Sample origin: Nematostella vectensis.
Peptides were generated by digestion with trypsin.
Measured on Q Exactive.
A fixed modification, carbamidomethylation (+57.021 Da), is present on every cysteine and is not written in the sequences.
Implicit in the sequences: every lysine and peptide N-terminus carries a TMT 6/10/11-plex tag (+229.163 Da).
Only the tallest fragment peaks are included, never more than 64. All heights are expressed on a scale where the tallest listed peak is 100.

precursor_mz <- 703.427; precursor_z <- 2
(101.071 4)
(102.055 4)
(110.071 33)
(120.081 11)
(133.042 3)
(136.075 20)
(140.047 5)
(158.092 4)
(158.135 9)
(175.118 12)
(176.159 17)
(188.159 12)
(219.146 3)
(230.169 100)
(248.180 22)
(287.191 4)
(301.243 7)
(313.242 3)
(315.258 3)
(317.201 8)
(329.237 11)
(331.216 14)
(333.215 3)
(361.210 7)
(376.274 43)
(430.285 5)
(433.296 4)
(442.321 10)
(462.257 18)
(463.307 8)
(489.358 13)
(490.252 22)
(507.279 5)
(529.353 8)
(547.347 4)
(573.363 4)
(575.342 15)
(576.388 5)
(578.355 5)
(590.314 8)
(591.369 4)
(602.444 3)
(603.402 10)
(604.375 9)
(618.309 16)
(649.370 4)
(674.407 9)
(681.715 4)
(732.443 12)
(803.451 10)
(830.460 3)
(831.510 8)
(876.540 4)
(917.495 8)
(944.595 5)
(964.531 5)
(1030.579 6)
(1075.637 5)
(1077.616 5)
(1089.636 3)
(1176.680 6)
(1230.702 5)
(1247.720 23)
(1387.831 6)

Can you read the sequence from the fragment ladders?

The precursor, m/z 703.427 with charge state 2+, has neutral mass 1404.839 Da.

y series from the C-terminal end, starting value H2O + H+ (19.018):
y1 376.274: +357.256 = K(+229.16)
y2 463.307: +87.033 = S
y3 576.388: +113.081 = L/I
y(n) 964.531: +388.143 = a gap that this step does not resolve
y(n) 1077.616: +113.085 = L/I
From the final y ion to the whole peptide (MH+): 328.23 = V with the terminal +229.16

Starting from a proton (1.007), the b series reads from the N-terminus:
b1 329.237: +328.230 = V with the terminal +229.16
b2 442.321: +113.084 = L/I
b3 573.363: +131.042 = M
b5 830.460: +257.097 = a gap, perhaps A + W, or C(+57.02) + P, or E + Q
b7 1030.579: +200.119 = a gap, perhaps L/I + S, or T + V
Difference between MH+ less water and the last b ion: 357.26 = K(+229.16)

Sequence with mass gaps: VLM<257.097>LSK. Mass does not tell L from I, so L stands for either.

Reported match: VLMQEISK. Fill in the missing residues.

The gap of 257.097 is QE, calculated 257.101.
Peptide mass: 1404.842 Da (calculated).

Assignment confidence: almost certain
Fragment matches:
230.17  intact tag
376.27  y1+
329.24  b1+
442.32  b2+
463.31  y2+
301.24  a1+
1030.58  b7+
576.39  y3+
1077.62  y7+
964.53  y6+
102.06  immonium E
573.36  b3+
101.07  immonium Q
830.46  b5+